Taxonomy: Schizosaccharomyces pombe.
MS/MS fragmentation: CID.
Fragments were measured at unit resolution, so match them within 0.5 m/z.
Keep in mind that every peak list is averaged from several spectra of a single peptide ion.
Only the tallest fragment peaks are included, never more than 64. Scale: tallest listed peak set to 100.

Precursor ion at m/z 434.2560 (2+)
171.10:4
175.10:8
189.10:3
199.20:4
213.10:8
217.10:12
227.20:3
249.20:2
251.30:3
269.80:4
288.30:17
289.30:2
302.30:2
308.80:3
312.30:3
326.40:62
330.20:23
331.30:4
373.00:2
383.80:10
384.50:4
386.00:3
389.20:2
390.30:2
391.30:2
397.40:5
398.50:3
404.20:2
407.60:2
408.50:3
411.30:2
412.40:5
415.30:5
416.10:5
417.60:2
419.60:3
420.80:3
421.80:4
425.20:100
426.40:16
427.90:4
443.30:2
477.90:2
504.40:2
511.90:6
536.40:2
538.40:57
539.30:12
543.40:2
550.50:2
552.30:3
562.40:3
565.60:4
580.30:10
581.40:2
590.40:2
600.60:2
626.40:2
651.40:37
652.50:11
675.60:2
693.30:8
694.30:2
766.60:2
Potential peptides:
#1 TDLLHLR (almost certain)
Chemical formula: C38H66N12O11 | Matched intensity: 53% | Order not fixed by the main ion series: none
Assignments: y(1)+ at 175.10 | a(2)+ at 189.10 | b(2)+ at 217.10 | y(2)+ at 288.30 | y(5)++ at 326.40 | b(3)+ at 330.20 | y(6)++ at 383.80 | b(4)+ at 443.30 | y(4)+ at 538.40 | y(4)+ M+1 at 539.30 | a(5)+ at 552.30 | b(5)+ at 580.30 | b(5)+ M+1 at 581.40 | y(5)+ at 651.40 | y(5)+ M+1 at 652.50 | b(6)+ at 693.30 | b(6)+ M+1 at 694.30